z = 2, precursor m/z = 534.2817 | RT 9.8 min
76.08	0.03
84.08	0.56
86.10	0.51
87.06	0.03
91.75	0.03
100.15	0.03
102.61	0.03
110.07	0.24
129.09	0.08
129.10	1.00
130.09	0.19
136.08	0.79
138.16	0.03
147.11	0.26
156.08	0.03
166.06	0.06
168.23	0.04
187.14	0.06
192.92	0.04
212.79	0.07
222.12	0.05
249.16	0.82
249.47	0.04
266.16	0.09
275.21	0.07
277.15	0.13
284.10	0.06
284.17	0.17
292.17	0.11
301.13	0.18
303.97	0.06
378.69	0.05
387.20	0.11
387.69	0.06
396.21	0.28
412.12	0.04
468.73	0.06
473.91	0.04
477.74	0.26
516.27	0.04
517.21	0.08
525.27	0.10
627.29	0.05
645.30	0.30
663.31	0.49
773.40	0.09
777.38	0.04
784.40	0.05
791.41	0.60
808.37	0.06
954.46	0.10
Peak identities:
m/z 147.11: y1
m/z 284.17: y2
m/z 663.31: y5
m/z 791.41: y6
m/z 396.21: y6++
m/z 954.46: y7
m/z 477.74: y7++
m/z 277.15: b2
m/z 129.10: y1-H2O
m/z 130.09: y1-NH3
m/z 266.16: y2-H2O
m/z 645.30: y5-H2O
m/z 773.40: y6-H2O
m/z 387.20: y6-H2O++
m/z 387.69: y6-NH3++
m/z 468.73: y7-H2O++
m/z 249.16: a2
m/z 525.27: precursor-H2O++
m/z 292.17: internal-YK
m/z 301.13: internal-YH
m/z 517.21: internal-ESYH
m/z 84.08: immonium K-NH3
m/z 86.10: immonium L/I
m/z 110.07: immonium H
m/z 136.08: immonium Y
Candidate: LYKESYHK
Assignment confidence: 99%
Formula: C50H74N12O14; Bonds covered: 5 of 7; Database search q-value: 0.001; Protein: Nebulin (Neb, A0A571BF58); Location: 5011-5018; Protein's organism: Mus musculus; Precursor neutral mass: 1066.549 Da; Order not fixed by the main ion series: E4-Y6

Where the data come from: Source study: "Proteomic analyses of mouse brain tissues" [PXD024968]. The specimen is from Mus musculus. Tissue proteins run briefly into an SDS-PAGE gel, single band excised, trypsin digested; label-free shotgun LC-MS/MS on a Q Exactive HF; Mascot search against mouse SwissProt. Digestion protease: trypsin. Spectra from Q Exactive HF, fragmentation method HCD.